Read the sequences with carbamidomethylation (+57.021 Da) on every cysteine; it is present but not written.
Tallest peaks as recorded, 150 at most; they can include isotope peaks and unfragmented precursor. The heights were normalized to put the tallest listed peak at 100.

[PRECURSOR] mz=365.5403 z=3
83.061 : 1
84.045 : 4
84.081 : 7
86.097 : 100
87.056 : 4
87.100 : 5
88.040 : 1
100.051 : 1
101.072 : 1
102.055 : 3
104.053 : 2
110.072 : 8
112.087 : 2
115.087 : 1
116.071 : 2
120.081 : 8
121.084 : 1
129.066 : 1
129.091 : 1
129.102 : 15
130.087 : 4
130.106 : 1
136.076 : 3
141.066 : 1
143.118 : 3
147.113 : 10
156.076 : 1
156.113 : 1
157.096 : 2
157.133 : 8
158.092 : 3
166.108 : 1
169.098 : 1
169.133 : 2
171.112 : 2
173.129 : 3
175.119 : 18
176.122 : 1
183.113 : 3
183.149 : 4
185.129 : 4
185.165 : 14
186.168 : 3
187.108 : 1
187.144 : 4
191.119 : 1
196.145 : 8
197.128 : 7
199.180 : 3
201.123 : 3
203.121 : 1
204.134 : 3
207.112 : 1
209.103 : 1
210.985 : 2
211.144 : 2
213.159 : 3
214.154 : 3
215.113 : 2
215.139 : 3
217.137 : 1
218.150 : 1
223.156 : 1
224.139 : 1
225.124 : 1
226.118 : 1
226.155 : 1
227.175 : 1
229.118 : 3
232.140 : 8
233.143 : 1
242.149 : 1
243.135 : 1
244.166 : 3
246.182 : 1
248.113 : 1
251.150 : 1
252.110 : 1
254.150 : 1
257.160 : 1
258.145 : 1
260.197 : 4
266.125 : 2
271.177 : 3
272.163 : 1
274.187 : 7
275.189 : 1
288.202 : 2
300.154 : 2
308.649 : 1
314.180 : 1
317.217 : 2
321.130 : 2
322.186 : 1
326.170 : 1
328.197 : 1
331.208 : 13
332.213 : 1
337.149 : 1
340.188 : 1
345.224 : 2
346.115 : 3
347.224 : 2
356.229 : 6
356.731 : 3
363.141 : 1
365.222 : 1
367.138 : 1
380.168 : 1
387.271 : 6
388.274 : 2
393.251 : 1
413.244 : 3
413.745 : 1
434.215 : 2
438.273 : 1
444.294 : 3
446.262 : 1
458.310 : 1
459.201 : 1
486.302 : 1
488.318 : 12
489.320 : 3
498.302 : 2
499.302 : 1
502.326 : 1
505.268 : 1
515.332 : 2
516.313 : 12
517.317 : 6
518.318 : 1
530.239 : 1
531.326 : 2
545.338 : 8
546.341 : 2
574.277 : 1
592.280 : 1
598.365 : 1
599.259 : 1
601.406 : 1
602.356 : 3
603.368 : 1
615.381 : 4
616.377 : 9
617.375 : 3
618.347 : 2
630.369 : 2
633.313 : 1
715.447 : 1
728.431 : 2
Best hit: NGAHIASIVGR
Est. probability: 0.99
Also possible: -
Mods: none
Mass error: -0.2 ppm
Intensity explained: 37%
Backbone bonds with an ion: 7 of 10
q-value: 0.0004
Observed mass: 1093.599 Da
Fragment ions: 86.097 is imm(L/I) | 87.056 is a1 | 87.100 is imm(L/I) 13C | 110.072 is imm(H) | 112.087 is imm(R-NH3) | 158.092 is y1-NH3 | 166.108 is y3 2+ | 175.119 is y1 | 176.122 is y1 13C | 215.113 is a3 | 232.140 is y2 | 233.143 is y2 13C | 254.150 is IAS-H2O internal | 257.160 is y5-H2O 2+ | 266.125 is GAH internal | 272.163 is IAS internal | 314.180 is y3-NH3 | 322.186 is AHI internal | 331.208 is y3 | 332.213 is y3 13C | 363.141 is b4-NH3 | 380.168 is b4 | 444.294 is y4 | 531.326 is y5 | 602.356 is y6 | 633.313 is b7-H2O | 715.447 is y7

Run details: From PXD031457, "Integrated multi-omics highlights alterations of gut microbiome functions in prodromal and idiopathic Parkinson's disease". Conditions of this sample: organism: human gut metagenome; material: feces. Protein cleavage by trypsin. Instrument used: Q Exactive HF.